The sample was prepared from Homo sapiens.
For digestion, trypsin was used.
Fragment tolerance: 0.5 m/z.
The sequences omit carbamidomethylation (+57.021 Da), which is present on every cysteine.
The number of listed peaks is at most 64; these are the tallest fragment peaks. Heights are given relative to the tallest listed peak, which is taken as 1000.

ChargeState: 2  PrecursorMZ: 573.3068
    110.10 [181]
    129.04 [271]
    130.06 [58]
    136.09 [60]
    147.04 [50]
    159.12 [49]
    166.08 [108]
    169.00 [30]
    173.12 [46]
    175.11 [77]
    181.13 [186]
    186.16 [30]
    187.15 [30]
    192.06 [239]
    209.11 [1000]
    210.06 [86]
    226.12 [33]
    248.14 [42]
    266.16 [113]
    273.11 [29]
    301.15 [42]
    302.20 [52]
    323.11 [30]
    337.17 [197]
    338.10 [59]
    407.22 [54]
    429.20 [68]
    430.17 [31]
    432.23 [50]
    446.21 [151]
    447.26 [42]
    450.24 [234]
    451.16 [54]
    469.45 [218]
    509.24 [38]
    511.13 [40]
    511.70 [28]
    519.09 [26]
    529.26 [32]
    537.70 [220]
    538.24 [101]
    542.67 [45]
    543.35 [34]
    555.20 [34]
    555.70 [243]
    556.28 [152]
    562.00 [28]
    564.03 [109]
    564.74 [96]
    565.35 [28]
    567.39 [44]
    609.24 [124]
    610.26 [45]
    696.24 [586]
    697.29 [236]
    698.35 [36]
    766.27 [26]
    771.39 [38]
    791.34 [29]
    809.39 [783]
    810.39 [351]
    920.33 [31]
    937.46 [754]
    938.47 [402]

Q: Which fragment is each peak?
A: 209.11: b2, 809.39: y7, 937.46: y8, 696.24: y6, 938.47: y8 isotope, 810.39: y7 isotope, 192.06: b2-NH3, 697.29: y6 isotope, 450.24: b4, 537.70: y9++, 469.45: y8++, 337.17: b3, 181.13: a2, 110.10: imm. H, 446.21: y4, 609.24: y5, 564.03: precursor-H2O++, 175.11: y1, 429.20: y4-NH3, 136.09: imm. Y, 451.16: b4 isotope, 432.23: b4-H2O, 610.26: y5 isotope, 447.26: y4 isotope, 791.34: y7-H2O

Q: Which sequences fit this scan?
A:
1. AHKISYPSSR (confidence 99%)

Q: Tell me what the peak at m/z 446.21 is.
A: Ion: y4. m/z: 446.21. Corresponds to the last 4 residues (PSSR), charge 1+.